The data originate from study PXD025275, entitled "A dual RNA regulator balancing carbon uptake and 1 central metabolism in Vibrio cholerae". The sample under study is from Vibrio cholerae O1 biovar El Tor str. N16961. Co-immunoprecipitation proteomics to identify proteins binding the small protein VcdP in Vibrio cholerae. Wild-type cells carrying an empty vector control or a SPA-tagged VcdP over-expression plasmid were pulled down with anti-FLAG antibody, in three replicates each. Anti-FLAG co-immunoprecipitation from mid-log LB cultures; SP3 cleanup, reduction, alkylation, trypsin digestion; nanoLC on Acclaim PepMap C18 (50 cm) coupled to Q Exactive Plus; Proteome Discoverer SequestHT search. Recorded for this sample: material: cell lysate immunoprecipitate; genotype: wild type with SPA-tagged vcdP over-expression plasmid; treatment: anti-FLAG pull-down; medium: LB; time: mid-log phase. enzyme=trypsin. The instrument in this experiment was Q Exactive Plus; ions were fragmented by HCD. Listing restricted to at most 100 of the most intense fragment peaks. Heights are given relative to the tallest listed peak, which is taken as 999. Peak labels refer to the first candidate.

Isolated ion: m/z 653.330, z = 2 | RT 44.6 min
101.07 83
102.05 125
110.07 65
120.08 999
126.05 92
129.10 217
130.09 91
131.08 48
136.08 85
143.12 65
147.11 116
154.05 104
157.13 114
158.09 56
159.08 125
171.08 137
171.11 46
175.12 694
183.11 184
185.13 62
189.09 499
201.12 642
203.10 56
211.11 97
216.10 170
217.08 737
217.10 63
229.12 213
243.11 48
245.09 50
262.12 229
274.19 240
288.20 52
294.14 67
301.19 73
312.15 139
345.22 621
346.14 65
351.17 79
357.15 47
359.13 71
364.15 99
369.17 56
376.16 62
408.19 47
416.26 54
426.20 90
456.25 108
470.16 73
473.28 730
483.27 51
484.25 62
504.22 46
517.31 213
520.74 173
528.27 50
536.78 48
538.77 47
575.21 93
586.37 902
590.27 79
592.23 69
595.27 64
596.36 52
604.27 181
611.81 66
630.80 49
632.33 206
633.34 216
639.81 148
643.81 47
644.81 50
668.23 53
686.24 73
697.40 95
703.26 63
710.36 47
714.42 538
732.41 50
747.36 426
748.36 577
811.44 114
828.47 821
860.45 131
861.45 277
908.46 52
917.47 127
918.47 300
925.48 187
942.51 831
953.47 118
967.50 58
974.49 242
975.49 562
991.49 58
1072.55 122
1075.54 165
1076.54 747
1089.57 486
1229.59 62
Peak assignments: 175.12: y1, 274.19: y2, 345.22: y3, 473.28: y4, 586.37: y5, 714.42: y6, 828.47: y7, 942.51: y8, 1089.57: y9, 217.08: b2, 364.15: b3, 592.23: b5, 158.09: y1-NH3, 456.25: y4-NH3, 697.40: y6-NH3, 811.44: y7-NH3, 925.48: y8-NH3, 1072.55: y9-NH3, 536.78: y9-NH3++, 346.14: b3-H2O, 575.21: b5-NH3, 703.26: b6-NH3, 189.09: a2, 644.81: prec-NH3++, 143.12: internal-AV-CO, 171.11: internal-AV, 243.11: internal-NQ, 262.12: internal-FN, 357.15: internal-NNQ, 376.16: internal-FNN, 484.25: internal-NQLQ, 504.22: internal-FNNQ, 101.07: immonium Q, 102.05: immonium E, 120.08: immonium F
Ranked matches:
* SEFNNQLQAVR (99%)
Molecular formula: C55H88N18O19
Calculated mass: 1304.6473 Da
Bonds covered: 9 of 10
Precursor neutral mass: 1304.645 Da